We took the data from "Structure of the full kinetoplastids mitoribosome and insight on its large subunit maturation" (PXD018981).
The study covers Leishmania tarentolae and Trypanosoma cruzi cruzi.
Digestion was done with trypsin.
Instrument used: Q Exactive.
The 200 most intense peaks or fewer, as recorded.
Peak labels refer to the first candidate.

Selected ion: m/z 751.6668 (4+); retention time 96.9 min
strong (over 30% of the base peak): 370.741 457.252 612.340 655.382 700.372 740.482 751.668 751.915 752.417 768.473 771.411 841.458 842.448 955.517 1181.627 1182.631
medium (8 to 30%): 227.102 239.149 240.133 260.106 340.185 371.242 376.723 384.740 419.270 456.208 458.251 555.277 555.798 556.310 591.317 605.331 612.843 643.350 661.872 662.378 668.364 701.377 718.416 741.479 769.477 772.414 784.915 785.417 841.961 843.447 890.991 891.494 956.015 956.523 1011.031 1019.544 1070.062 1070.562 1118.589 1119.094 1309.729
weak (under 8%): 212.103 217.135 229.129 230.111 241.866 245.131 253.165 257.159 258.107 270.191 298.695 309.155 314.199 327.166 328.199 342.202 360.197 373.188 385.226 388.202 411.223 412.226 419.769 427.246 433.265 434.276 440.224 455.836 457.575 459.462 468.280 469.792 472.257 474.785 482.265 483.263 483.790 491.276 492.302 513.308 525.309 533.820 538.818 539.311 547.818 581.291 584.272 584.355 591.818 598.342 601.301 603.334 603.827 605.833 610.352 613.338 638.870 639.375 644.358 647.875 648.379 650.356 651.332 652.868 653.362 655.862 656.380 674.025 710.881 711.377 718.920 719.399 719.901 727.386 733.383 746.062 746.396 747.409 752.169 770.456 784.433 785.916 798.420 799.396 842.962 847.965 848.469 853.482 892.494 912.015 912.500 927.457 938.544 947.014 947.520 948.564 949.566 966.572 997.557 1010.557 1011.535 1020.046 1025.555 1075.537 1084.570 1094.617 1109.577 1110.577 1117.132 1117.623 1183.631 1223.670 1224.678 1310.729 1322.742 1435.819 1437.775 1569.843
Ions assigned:
  360.197 y3 +NAR
  457.252 y4 +P
  229.129 y4^2
  556.310 y5 +V
  643.350 y6 +S
  700.372 y7 +G
  771.411 y8 +A
  842.448 y9 +A
  955.517 y10 +L
  1084.570 y11 +E
  1181.627 y12 +P
  591.317 y12^2
  1309.729 y13 +K
  1437.775 y14 +Q
  719.399 y14^2
  784.915 y15^2 +M
  841.458 y16^2 +L
  890.991 y17^2 +V
  1019.544 y19^2 +QE
  1070.062 y20^2 +T
  1118.589 y21^2 +P
  746.062 y21^3
  270.191 b2 +IR
  385.226 b3 +D
  513.308 b4 +K
  257.159 b4^2
  584.355 b5 +A
  655.382 b6 +A
  328.199 b6^2
  768.473 b7 +I
  384.740 b7^2
  433.265 b8^2 +P
  966.572 b9 +T
  483.790 b9^2
  1094.617 b10 +Q
  547.818 b10^2
  1223.670 b11 +E
  612.340 b11^2
  1322.742 b12 +V
  661.872 b12^2
  1435.819 b13 +L
  718.416 b13^2
  847.965 b15^2 +MQ
  912.015 b16^2 +K
  1117.132 b20^2
  1224.678 b23^2 +AGS
  440.224 y4-NH3
  710.881 y14-NH3^2
  1011.031 y19-NH3^2
  1109.577 y21-H2O^2
  253.165 b2-NH3
  948.564 b9-H2O
  474.785 b9-H2O^2
  538.818 b10-H2O^2
  539.311 b10-NH3^2
  603.334 b11-H2O^2
  603.827 b11-NH3^2
  652.868 b12-H2O^2
  740.482 a7
  747.409 parent-NH3^4
  751.668 parent^4
  212.103 internal PN
  217.135 internal LM-CO
  227.102 internal PE
  230.111 internal TQ
  245.131 internal LM
  258.107 internal QE
  260.106 internal MQ
  309.155 internal PTQ-H2O
  327.166 internal PTQ
  340.185 internal PEL
  342.202 internal EVL
  373.188 internal LMQ
  388.202 internal MQK
  411.223 internal PELA
  456.208 internal PTQE
  468.280 internal KPEL
  472.257 internal VLMQ
  555.277 internal PTQEV
  668.364 internal PTQEVL
  412.226 internal PELA 13C
  458.251 y4 13C
  591.818 y12^2 13C
  612.843 b11^2 13C
  644.358 y6 13C
  656.380 b6 13C
  662.378 b12^2 13C
  701.377 y7 13C
  711.377 y14-NH3^2 13C
  718.920 b13^2 13C
  719.901 y14^2 13C
  741.479 a7 13C
  746.396 y21^3 13C
  751.915 parent^4 13C
  752.169 parent^4 13C2
  769.477 b7 13C
  772.414 y8 13C
  785.417 y15^2 13C
  785.916 y15^2 13C2
  841.961 y16^2 13C
  843.447 y9 13C
  848.469 b15^2 13C
  891.494 y17^2 13C
  949.566 b9-H2O 13C
  956.523 y10 13C
  1011.535 y19-NH3^2 13C
  1020.046 y19^2 13C
  1070.562 y20^2 13C
  1119.094 y21^2 13C
  1182.631 y12 13C
  1183.631 y12 13C2
  1310.729 y13 13C
First choice: IRDKAAIPTQEVLMQKPELAAGSVPNAR - confident
Monoisotopic mass: 3002.6335 Da
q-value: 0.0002
Neutral mass: 3002.638 Da
Stretches of unproven order: I1-R2, N26-R28